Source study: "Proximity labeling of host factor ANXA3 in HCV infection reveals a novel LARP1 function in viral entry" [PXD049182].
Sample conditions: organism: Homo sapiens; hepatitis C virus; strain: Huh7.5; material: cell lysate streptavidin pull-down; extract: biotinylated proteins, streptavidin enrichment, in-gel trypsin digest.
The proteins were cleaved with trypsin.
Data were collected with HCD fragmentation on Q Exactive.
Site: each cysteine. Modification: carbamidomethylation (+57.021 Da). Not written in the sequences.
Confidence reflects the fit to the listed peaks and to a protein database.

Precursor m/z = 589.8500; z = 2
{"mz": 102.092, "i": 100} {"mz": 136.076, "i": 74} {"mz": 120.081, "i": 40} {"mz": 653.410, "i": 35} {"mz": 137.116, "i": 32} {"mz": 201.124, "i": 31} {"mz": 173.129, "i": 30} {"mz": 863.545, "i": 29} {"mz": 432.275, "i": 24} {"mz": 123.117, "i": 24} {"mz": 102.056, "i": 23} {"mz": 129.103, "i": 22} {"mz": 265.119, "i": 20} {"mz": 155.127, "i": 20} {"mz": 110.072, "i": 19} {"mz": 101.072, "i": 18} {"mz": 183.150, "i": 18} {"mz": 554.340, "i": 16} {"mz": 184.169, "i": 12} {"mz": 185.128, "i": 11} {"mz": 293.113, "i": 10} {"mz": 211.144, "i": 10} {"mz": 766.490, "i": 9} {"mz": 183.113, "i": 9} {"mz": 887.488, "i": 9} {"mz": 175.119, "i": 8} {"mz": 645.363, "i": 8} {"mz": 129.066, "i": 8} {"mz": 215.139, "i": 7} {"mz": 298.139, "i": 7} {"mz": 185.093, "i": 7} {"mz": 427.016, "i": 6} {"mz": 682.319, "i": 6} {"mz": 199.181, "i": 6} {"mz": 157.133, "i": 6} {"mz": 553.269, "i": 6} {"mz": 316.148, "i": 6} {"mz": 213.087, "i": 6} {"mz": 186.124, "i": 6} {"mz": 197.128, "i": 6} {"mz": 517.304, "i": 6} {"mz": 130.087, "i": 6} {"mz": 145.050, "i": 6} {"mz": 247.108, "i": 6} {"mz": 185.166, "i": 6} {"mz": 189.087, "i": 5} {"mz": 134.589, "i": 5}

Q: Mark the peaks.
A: y1 +K(+8.01) (155.127), y5 (554.340), y6 +V (653.410), y7 +I (766.490), y8 +P (863.545), y8++ (432.275), b2 +LS (201.124), b3 +D (316.148), y1-H2O (137.116), b2-H2O (183.113), b3-H2O (298.139), a2 (173.129)

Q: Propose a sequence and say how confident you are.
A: LSDPIVNTLAK(+8.01) (prob. 99%)

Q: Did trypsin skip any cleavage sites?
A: None were missed.

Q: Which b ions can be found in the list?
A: b2 and b3.

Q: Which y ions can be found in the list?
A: y1, y5, y6, y7 and y8.